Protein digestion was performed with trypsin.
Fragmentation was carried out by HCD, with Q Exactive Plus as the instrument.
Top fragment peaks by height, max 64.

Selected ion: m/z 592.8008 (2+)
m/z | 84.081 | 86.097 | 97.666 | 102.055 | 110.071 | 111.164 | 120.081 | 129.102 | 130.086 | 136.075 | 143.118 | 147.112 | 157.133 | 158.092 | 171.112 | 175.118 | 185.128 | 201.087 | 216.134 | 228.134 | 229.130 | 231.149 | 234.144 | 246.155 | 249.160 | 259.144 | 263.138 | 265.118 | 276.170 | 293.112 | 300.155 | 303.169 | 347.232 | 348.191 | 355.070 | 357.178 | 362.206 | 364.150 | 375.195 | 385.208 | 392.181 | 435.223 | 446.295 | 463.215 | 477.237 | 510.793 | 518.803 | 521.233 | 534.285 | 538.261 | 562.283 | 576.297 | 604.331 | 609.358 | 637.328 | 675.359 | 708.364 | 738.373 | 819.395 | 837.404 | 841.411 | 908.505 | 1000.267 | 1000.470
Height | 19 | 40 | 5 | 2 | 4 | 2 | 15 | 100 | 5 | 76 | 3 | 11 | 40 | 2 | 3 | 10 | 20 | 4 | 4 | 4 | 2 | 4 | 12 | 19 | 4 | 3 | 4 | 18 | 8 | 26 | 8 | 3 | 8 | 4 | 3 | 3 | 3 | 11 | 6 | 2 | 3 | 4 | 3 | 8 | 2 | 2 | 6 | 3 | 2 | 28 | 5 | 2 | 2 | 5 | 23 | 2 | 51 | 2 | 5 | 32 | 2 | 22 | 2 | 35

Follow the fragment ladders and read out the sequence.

The precursor, m/z 592.8008 with charge state 2+, has neutral mass 1183.587 Da.

y series read C-terminus first; origin at water plus a proton (19.018):
y1 175.118: +156.100 = R
y2 246.155: +71.037 = A
y3 375.195: +129.040 = E
y4 538.261: +163.066 = Y
y5 637.328: +99.067 = V
y6 708.364: +71.036 = A
y7 837.404: +129.040 = E
y8 1000.470: +163.066 = Y
How far from the last y ion to MH+? 184.12 = possibly A + L/I (order not shown)

The b ladder begins at 1.007 (a proton) and is read from the N-terminus:
b2 185.128: +184.121 = possibly A + L/I (order not shown)
b3 348.191: +163.063 = Y
b4 477.237: +129.046 = E

What the steps support is [184.121]YEAVYEAR; they leave the rest open.

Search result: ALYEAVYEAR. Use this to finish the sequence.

184.121 = AL (calculated 184.121)
Peptide mass: 1183.587 Da (calculated).

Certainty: firm, 99%
Ion assignments: 136.075: Imm-Y, 708.364: y6, 157.133: a2, 86.097: Imm-L/I, 1000.470: y8, 837.404: y7, 538.261: y4, 293.112: int. YE, 637.328: y5, 185.128: b2, 246.155: y2, 265.118: int. YE-28, 364.150: int. YEA, 175.118: y1, 300.155: int. EAV, 463.215: int. YEAV, 375.195: y3, 819.395: y7-18, 201.087: int. EA, 263.138: int. VY, 348.191: b3, 143.118: int. AV-28, 171.112: int. AV, 521.233: y4-17, 392.181: int. VYE, 102.055: Imm-E, 229.130: y2-17, 158.092: y1-17, 477.237: b4